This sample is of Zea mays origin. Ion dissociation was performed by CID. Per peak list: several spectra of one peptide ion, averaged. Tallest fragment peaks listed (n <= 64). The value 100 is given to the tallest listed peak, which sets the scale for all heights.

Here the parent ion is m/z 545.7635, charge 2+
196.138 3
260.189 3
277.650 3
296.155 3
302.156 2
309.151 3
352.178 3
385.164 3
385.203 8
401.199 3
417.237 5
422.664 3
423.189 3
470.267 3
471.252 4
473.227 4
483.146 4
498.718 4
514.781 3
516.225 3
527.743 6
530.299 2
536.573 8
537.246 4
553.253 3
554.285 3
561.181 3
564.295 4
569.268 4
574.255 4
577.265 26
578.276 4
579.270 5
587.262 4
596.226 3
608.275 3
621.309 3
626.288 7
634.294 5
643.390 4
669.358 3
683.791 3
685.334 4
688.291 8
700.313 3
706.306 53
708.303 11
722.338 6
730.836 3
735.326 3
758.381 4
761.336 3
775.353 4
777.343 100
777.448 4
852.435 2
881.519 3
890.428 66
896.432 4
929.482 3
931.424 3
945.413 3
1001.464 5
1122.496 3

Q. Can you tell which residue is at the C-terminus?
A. Arginine [R].

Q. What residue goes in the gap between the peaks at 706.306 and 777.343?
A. Here the gap is 71.037, a match for alanine (A) with its residue mass of 71.037.

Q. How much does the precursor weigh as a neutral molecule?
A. Mass (neutral) 1089.512 Da, computed as (m/z − 1.00728) × 2.

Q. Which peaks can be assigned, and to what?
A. [(417.24, "y3"), (577.27, "y4"), (706.31, "y5"), (777.34, "y6"), (890.43, "y7"), (385.20, "b4"), (688.29, "y5-H2O"), (1001.46, "y8-H2O"), (296.16, "b3-H2O"), (537.25, "p-NH3^2"), (578.28, "y4+i")]

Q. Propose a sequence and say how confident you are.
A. AELAEC(cam)LER [0.99]